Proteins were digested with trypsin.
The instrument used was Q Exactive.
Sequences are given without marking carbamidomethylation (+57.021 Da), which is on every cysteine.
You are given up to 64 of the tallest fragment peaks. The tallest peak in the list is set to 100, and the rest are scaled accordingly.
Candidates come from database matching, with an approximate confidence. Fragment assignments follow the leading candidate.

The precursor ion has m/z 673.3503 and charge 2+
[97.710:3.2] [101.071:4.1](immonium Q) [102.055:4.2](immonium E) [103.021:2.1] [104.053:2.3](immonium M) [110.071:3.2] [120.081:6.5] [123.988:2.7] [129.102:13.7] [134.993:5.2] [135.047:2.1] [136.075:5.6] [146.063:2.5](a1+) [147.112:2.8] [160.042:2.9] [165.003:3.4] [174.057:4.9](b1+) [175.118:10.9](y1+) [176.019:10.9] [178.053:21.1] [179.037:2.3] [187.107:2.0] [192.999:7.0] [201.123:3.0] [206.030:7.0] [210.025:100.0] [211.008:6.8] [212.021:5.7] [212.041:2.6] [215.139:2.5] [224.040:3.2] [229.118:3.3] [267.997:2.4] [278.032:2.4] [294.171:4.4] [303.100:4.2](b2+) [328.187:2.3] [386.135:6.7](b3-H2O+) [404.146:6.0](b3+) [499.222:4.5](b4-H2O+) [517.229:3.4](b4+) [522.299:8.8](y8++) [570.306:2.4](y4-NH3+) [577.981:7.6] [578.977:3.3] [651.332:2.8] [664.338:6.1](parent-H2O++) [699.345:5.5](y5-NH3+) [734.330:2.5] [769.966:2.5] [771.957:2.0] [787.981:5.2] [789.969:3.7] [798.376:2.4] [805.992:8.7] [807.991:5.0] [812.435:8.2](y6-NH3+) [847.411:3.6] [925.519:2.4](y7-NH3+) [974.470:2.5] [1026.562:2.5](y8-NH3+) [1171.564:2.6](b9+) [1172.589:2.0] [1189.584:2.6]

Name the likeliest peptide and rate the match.
[+42.0106]-METILEQQRR, 99%

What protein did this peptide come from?
Splicing factor 3A subunit 3 (SF3A3, Q12874, Homo sapiens), residues 1 to 10 (other genes whose proteins hold it: 1).

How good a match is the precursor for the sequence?
Compared with the calculated m/z (673.3483), the error amounts to +3.0 ppm.